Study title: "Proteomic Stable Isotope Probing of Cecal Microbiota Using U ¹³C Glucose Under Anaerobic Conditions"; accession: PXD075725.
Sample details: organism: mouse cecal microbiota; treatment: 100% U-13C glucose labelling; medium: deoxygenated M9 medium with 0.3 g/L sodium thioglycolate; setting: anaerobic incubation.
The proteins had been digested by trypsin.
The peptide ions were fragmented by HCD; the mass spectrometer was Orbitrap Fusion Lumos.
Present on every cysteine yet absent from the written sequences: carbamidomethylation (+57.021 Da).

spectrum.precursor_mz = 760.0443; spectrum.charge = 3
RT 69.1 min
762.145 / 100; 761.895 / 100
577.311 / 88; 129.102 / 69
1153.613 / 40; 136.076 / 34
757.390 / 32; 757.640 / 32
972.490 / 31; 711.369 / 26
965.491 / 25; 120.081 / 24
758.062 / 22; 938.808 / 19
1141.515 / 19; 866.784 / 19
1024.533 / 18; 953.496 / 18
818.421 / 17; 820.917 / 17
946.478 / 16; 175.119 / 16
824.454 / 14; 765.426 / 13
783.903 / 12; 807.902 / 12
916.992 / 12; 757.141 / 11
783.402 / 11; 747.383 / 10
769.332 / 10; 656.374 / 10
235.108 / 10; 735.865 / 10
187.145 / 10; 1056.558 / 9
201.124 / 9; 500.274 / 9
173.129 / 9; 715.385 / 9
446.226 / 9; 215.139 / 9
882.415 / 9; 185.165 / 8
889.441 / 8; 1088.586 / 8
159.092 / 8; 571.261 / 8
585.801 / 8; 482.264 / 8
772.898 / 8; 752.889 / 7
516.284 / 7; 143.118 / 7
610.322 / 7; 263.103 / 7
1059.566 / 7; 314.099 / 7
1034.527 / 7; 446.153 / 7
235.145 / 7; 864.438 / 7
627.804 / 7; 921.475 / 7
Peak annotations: imm. F at 120.081, y1-H2O at 129.102, b3-H2O at 314.099, b4 at 446.153, y4 at 482.264, b10²⁺ at 571.261, y5 at 610.322, b11²⁺ at 627.804, y6 at 711.369, y7 at 824.454, y16²⁺ at 916.992, y8 at 953.496, y9 at 1024.533, b10 at 1141.515
Best match: DSENPLRAEEIAEITQFTSK
Match confidence: 0.90
Alternatives: none found
Elemental formula: C97H156N26O37; Precursor error: -0.6 ppm; Backbone bonds with an ion: 8 of 19; Neutral mass: 2277.111 Da